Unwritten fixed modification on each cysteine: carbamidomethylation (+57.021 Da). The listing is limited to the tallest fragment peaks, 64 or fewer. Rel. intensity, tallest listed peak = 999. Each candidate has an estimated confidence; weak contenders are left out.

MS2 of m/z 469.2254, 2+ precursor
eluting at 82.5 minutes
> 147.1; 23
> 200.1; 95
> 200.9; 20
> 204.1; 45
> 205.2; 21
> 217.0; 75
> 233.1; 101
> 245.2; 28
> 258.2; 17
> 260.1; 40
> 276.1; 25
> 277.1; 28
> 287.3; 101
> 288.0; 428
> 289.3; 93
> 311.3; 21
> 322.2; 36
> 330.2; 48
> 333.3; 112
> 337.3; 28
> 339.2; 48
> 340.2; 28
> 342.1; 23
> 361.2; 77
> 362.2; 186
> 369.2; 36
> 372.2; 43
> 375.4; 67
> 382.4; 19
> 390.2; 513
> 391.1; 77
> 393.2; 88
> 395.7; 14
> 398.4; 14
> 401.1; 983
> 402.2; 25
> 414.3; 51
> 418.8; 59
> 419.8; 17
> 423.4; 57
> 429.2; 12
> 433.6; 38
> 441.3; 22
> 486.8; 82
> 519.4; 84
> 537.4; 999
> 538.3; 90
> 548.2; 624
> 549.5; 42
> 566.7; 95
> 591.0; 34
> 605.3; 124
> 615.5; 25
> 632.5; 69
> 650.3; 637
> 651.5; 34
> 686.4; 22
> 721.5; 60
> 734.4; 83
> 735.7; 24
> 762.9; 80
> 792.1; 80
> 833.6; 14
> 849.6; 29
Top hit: [+27.9949]-GMALFGEGK
ID confidence: probable, 90%
Formula: C41H64N10O13S
Monoisotopic mass: 936.4375 Da
Bonds covered: 7 of 8
Measured neutral mass: 936.436 Da
Residues the ladder does not order: G1-M2
Fragment assignments: 147.1 = y1, 204.1 = y2, 333.3 = y3, 390.2 = y4, 537.4 = y5, 650.3 = y6, 721.5 = y7, 217.0 = b2, 288.0 = b3, 401.1 = b4, 548.2 = b5, 605.3 = b6, 734.4 = b7, 372.2 = y4-H2O, 519.4 = y5-H2O, 632.5 = y6-H2O, 391.1 = y4 M+1, 402.2 = b4 M+1, 538.3 = y5 M+1, 651.5 = y6 M+1

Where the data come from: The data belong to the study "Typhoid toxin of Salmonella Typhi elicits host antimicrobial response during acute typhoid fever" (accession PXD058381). Sample: Homo sapiens. Proteins were proteolysed with trypsin. The peptide ions were fragmented by CID; the mass spectrometer was LTQ Orbitrap Elite. MS2 resolution: low (0.5 m/z tolerance).